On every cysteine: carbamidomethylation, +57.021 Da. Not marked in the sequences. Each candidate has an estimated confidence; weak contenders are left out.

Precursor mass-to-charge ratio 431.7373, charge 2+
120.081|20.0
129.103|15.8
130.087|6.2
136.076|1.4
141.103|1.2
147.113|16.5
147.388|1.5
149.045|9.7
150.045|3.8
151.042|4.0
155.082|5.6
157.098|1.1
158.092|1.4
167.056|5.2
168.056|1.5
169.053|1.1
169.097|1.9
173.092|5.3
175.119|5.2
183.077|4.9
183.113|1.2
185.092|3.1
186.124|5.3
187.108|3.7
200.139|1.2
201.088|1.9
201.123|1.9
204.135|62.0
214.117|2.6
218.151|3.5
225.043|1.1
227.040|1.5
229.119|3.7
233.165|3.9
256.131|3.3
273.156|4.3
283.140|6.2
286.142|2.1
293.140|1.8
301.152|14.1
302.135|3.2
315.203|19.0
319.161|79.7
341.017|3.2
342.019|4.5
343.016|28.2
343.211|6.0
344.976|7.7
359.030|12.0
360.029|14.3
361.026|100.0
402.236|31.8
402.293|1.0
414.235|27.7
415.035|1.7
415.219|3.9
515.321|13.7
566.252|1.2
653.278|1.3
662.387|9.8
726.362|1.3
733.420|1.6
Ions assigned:
m/z 120.081: F immonium
m/z 129.103: y1-H2O
m/z 130.087: y1-NH3
m/z 147.113: y1
m/z 173.092: a2
m/z 183.077: b2-H2O
m/z 200.139: y2-H2O
m/z 201.088: b2
m/z 201.123: y2-NH3
m/z 218.151: y2
m/z 256.131: int. SPA
m/z 315.203: y3
m/z 402.236: y4
m/z 515.321: y5
m/z 662.387: y6
m/z 733.420: y7
Top hit: EAFLSPAK
ID confidence: 0.99
Runners-up: none
Mods: none; Cleavages seen: 7 of 7; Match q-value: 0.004; Organism: Trichoplusia ni; Precursor neutral mass: 861.460 Da; Residues whose order the peaks leave open: none

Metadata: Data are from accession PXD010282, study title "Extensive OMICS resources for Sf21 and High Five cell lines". Species listed for the study: Spodoptera frugiperda and Trichoplusia ni. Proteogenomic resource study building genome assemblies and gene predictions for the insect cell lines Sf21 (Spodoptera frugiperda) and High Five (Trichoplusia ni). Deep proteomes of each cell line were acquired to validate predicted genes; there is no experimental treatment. Conditions of this sample: strain: High Five; material: cells; extract: tryptic peptides, high pH reversed-phase prefractionated; method: MaxQuant Andromeda peak list, HCD FTMS. Proteins were digested with trypsin. The software merged each recognised isotope cluster into one peak at charge 1.